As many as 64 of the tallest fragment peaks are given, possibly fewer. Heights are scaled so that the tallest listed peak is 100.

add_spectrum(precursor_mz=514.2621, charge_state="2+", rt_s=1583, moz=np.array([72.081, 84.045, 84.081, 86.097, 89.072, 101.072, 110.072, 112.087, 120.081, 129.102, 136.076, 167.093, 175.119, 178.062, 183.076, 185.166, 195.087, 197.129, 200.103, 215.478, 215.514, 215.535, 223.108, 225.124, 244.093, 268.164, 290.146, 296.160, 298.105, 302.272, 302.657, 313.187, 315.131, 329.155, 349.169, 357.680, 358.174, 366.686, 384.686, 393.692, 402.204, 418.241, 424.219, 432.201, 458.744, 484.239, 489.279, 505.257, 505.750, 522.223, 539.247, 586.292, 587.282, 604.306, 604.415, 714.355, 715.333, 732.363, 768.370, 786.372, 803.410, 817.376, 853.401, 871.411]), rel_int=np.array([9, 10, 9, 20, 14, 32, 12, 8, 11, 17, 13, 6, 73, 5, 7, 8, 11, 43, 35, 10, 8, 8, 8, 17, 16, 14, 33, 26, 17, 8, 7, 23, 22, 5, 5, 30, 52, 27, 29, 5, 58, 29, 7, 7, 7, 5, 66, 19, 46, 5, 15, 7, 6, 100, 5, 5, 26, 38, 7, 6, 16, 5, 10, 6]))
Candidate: [Gln->pyro-Glu]-QLAQDAKDR
P(correct): 0.99
Calculated monoisotopic mass: 1026.5094 Da; Mass error: +0.2 ppm; Share of listed intensity explained: 78%; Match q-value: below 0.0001; Residues whose order the peaks leave open: none
Labelled peaks:
* 84.045 = a1
* 84.081 = imm(K-NH3)
* 86.097 = imm(L/I)
* 101.072 = imm(Q)
* 112.087 = imm(R-NH3)
* 175.119 = y1
* 197.129 = a2
* 200.103 = AQ internal
* 225.124 = b2
* 244.093 = QD internal
* 268.164 = a3
* 290.146 = y2
* 296.160 = b3
* 302.657 = y5++
* 313.187 = LAQ internal
* 315.131 = AQD internal
* 357.680 = y6-H2O++
* 358.174 = y6-NH3++
* 366.686 = y6++
* 393.692 = y7-NH3++
* 402.204 = y7++
* 418.241 = y3
* 424.219 = b4
* 458.744 = y8++
* 489.279 = y4
* 505.257 = precursor-H2O++
* 505.750 = precursor-NH3++
* 522.223 = b5-NH3
* 539.247 = b5
* 586.292 = y5-H2O
* 587.282 = y5-NH3
* 604.306 = y5
* 714.355 = y6-H2O
* 715.333 = y6-NH3
* 732.363 = y6
* 786.372 = y7-NH3
* 853.401 = b8

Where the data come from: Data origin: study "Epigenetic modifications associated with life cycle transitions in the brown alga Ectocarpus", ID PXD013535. organism=Ectocarpus siliculosus. Experimental condition: strain: Ec32; material: histones from isolated nuclei; extract: acid-extracted histones, SDS-PAGE gel band, protease digest. Proteins were digested with trypsin. The fragmentation method was HCD, and the measurements were made on Q Exactive HF-X.